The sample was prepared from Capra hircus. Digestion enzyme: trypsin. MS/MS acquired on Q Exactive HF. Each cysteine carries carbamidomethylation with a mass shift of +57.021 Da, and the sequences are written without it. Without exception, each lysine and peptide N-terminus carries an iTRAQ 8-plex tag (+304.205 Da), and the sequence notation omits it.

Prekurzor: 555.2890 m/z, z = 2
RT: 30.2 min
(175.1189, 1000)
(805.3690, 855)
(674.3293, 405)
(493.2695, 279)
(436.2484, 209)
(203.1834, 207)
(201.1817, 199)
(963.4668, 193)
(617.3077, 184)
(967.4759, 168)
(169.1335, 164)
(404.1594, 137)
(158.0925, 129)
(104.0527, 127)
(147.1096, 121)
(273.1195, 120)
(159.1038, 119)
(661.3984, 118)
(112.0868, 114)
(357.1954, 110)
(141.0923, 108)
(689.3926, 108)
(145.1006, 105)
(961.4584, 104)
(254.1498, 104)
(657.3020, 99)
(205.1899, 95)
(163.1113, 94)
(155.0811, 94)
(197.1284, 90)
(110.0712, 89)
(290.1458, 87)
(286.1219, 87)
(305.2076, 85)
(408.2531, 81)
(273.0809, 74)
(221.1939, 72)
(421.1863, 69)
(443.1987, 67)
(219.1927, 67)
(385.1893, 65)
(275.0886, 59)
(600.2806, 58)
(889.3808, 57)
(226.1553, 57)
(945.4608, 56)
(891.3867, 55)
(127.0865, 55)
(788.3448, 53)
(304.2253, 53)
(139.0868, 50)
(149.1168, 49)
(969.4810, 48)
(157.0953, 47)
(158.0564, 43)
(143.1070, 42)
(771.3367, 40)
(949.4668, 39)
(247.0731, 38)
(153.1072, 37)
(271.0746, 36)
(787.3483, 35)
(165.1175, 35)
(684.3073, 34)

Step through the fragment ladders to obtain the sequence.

Precursor neutral mass is 1108.563 Da (m/z 555.2890, charge state 2+).

Beginning at water plus a proton (19.018), read the y ions from the C-terminus:
y1 175.1189: +156.1011 = R
y2 290.1458: +115.0269 = D
y3 421.1863: +131.0405 = M
y5 617.3077: +196.1214 = possibly P + V (order not shown)
y6 674.3293: +57.0216 = G
MH+ exceeds the last y ion by 435.24, corresponding to M with the terminal +304.21

In the b series, reading runs from the N-terminus and begins at a proton (1.007):
b1 436.2484: +435.2411 = M with the terminal +304.21
b2 493.2695: +57.0211 = G
b4 689.3926: +196.1231 = possibly P + V (order not shown)
Delta mass, final b ion to full peptide (MH+ minus water): 402.17 = a gap that this step does not resolve

Sequence with mass gaps: MG[196.1231]MDR.

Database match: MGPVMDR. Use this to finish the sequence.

PV weighs 196.121, for the gap of 196.1231.
Peptide mass: 1108.568 Da (calculated).

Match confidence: fairly confident
Matched peaks:
* 175.1189 = y1
* 674.3293 = y6
* 493.2695 = b2
* 436.2484 = b1
* 617.3077 = y5
* 404.1594 = y3-NH3
* 158.0925 = y1-NH3
* 104.0527 = imm(M)
* 273.1195 = y2-NH3
* 661.3984 = a4
* 112.0868 = imm(R-NH3)
* 689.3926 = b4
* 254.1498 = internal-GPV
* 657.3020 = y6-NH3
* 290.1458 = y2
* 421.1863 = y3
* 443.1987 = internal-PVMD
* 385.1893 = internal-GPVM
* 600.2806 = y5-NH3